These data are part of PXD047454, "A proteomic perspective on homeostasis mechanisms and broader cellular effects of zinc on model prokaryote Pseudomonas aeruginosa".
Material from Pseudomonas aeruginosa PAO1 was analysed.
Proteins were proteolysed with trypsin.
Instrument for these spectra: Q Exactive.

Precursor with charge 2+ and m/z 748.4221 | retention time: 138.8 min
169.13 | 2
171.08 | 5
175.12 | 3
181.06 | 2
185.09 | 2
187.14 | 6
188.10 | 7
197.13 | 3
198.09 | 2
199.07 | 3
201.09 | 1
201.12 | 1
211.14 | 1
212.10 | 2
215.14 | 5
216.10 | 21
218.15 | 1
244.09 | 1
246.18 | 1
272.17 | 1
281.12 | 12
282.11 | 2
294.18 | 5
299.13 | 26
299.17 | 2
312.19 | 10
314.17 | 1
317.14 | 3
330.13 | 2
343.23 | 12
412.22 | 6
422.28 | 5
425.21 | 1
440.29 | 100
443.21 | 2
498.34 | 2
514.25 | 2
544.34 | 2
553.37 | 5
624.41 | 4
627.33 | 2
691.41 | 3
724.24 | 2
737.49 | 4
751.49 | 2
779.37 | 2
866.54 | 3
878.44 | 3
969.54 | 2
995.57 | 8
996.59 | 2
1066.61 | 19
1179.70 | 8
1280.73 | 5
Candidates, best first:
1) NTTIAEELALPPVK (very high)
PTMs: none
Elemental formula: C67H114N16O22
Calculated mass: 1494.8294 Da
Explained intensity: 80%
Bonds covered: 11 of 13
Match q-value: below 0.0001
Source protein: Iron-sulfur cluster assembly scaffold protein IscU (iscU, Q9HXI9)
Organism: Pseudomonas aeruginosa
Neutral mass: 1494.830 Da
What each peak is: 246.18: y(2); 343.23: y(3); 440.29: y(4); 553.37: y(5); 624.41: y(6); 737.49: y(7); 866.54: y(8); 995.57: y(9); 1066.61: y(10); 1179.70: y(11); 1280.73: y(12); 216.10: b(2); 317.14: b(3); 422.28: y(4)-H2O; 198.09: b(2)-H2O; 199.07: b(2)-NH3; 299.13: b(3)-H2O; 412.22: b(4)-H2O; 188.10: a(2); 169.13: PV-CO internal; 187.14: TI-CO internal; 197.13: PV internal; 201.09: AE internal; 211.14: LP internal; 215.14: TI internal; 294.18: PPV internal; 330.13: AEE internal; 443.21: IAEE internal